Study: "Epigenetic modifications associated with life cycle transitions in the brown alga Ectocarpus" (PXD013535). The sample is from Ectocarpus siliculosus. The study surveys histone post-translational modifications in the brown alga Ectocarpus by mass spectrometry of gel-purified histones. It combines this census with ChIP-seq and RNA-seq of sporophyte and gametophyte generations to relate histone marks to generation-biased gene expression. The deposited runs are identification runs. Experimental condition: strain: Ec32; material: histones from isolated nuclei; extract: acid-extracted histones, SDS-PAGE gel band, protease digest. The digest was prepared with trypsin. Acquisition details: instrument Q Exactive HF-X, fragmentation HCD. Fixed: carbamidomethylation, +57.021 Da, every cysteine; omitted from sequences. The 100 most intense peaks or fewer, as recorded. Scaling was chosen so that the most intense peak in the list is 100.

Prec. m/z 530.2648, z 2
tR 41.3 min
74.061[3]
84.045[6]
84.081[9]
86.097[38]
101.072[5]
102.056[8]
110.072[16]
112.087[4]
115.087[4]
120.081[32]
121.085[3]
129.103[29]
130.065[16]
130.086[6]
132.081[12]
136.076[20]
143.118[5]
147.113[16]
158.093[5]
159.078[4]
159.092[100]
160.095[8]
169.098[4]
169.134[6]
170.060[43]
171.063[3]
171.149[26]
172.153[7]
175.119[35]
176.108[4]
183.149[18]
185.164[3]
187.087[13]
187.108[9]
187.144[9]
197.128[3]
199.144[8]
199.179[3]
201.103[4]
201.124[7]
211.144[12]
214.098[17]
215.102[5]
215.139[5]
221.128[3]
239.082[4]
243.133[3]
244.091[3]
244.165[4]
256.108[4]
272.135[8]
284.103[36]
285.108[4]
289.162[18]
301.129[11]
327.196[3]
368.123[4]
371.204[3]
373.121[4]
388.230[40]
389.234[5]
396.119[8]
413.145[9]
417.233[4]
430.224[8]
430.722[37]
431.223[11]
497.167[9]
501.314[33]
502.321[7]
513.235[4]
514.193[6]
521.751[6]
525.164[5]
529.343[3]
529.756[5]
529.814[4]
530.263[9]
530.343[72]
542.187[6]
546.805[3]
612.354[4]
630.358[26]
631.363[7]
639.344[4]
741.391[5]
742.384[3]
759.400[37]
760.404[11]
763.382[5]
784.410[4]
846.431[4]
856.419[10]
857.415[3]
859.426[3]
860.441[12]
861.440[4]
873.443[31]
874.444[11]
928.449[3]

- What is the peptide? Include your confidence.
  WNEEIVNR
ID confidence: confident, 99%

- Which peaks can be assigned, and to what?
  - imm. E-H2O, 84.045
- imm. L/I, 86.097
- imm. E, 102.056
- imm. R-NH3, 112.087
- y1-NH3, 158.093
- imm. W, 159.092
- imm. W isotope, 160.095
- y1, 175.119
- internal EI-CO, 215.139
- internal EI, 243.133
- internal NE, 244.091
- y2-NH3, 272.135
- b2-NH3, 284.103
- b2-NH3 isotope, 285.108
- y2, 289.162
- b2, 301.129
- y3-NH3, 371.204
- y3, 388.230
- y3 isotope, 389.234
- b3-NH3, 413.145
- y4, 501.314
- y4 isotope, 502.321
- precursor-NH3 2+, 521.751
- precursor 2+, 530.263
- b4-NH3, 542.187
- y5, 630.358
- y5 isotope, 631.363
- y6-H2O, 741.391
- y6, 759.400
- y6 isotope, 760.404
- y7-NH3, 856.419
- y7-NH3 isotope, 857.415
- y7, 873.443
- y7 isotope, 874.444

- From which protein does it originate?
  6,7-dimethyl-8-ribityllumazine synthase (Esi_0036_0086, D8LLC7), residues 83 to 90.

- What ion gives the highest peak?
  m/z 159.092 is assigned as imm. W, that is, the immonium ion of tryptophan.